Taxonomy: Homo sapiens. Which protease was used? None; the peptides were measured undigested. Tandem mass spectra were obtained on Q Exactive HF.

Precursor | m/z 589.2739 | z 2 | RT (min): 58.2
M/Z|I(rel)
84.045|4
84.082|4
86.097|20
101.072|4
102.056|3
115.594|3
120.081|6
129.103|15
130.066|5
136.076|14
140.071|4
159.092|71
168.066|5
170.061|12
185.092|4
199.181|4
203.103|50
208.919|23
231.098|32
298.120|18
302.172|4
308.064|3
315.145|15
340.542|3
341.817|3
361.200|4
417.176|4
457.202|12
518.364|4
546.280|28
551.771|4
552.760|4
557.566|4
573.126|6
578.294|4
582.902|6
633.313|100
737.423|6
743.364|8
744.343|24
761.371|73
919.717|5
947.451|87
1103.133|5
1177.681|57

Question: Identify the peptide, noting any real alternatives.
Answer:
1. TEWQSGQRW: confident, 99%

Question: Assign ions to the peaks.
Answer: 361.200 = y2 +RW, 546.280 = y4 +GQ, 633.313 = y5 +S, 761.371 = y6 +Q, 947.451 = y7 +W, 231.098 = b2 +TE, 417.176 = b3 +W, 743.364 = y6-H2O, 744.343 = y6-NH3, 203.103 = a2, 315.145 = WQ internal, 84.045 = imm(E-H2O), 101.072 = imm(Q), 102.056 = imm(E), 159.092 = imm(W)

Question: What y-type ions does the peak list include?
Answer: y2, y4, y5, y6 and y7.

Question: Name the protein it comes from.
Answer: Apolipoprotein E (APOE, P02649), residues 36 to 44.

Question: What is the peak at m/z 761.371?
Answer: Peak at m/z 761.371, assigned y6: the last 6 residues (QSGQRW), charge 1+.